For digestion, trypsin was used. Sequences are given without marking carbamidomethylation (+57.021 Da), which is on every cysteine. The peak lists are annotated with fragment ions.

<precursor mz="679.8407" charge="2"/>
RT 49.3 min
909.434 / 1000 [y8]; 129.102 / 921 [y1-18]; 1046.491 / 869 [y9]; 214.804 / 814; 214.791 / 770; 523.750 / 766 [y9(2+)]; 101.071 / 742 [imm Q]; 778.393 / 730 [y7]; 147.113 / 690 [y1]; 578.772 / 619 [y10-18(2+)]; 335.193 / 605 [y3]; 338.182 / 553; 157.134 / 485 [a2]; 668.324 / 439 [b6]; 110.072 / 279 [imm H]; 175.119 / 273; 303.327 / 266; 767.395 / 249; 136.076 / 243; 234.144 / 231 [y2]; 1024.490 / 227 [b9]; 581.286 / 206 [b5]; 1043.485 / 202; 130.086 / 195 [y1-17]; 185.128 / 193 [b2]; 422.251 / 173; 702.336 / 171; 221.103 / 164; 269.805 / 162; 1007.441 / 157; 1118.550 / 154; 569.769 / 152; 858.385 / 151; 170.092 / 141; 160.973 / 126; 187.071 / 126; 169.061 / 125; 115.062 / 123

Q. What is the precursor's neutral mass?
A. 1357.667 Da, the result of (m/z minus 1.00728) times 2.

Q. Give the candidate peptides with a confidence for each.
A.
- ALQHMSQLDTSK (near certain, 99%)

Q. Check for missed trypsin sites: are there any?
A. There are none.

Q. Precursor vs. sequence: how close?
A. Theory gives m/z 679.8403; the error is then +0.6 ppm.

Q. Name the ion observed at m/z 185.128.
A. m/z 185.128 = b2; the first 2 residues (AL), charge 1+.